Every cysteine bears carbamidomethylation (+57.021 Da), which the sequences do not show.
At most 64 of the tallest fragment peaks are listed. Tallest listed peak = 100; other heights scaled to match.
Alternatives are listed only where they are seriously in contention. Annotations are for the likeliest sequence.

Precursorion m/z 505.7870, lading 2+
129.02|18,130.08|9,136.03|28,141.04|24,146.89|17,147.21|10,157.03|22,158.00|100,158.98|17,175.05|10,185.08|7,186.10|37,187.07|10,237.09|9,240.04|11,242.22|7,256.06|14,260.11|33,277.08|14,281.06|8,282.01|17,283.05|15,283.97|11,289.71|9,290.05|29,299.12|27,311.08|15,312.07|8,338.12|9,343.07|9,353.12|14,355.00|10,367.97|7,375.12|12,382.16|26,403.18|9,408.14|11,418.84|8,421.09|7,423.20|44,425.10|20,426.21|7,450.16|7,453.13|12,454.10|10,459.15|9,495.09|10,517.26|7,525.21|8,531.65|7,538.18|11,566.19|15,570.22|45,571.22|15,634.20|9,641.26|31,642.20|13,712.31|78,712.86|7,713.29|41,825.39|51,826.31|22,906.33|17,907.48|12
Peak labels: y1-18 (129.02), Imm-Y (136.03), y1 (146.89), a2 (158.00), b2 (186.10), y2-18 (242.22), y2 (260.11), b3-18 (281.06), b3-17 (282.01), b3 (299.12), b4-17 (353.12), y3 (423.20), y4 (570.22), y5 (641.26), y5 M+1 (642.20), y6 (712.31), y7 (825.39), y7 M+1 (826.31)
Sequence: NALAAFYLK
Confidence: secure
Alternatives: n/a
PTMs: none
Elemental formula: C49H75N11O12
Intensity explained: 51%
Bonds covered: 7 of 8
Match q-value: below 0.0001
From protein: Pentapeptide repeat (Tery_0271, Q119S0)
Location: 624-632
Observed mass: 1009.559 Da
Residues the ladder does not order: N1-A2

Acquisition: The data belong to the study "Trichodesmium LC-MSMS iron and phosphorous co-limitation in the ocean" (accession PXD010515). This one is from Trichodesmium erythraeum IMS101. Trichodesmium erythraeum IMS101 was grown under replete, iron-limited, phosphorus-limited and Fe/P co-limited conditions. Cell lines had been selected under 380 or 750 ppm CO2 for about 7 years. The study compares label-free proteomes across nutrient and CO2 treatments with three biological replicates each. Experimental condition: strain: IMS101. Protein cleavage by trypsin. The instrument was Orbitrap Fusion. Expect fragment mass errors of up to 0.5 m/z.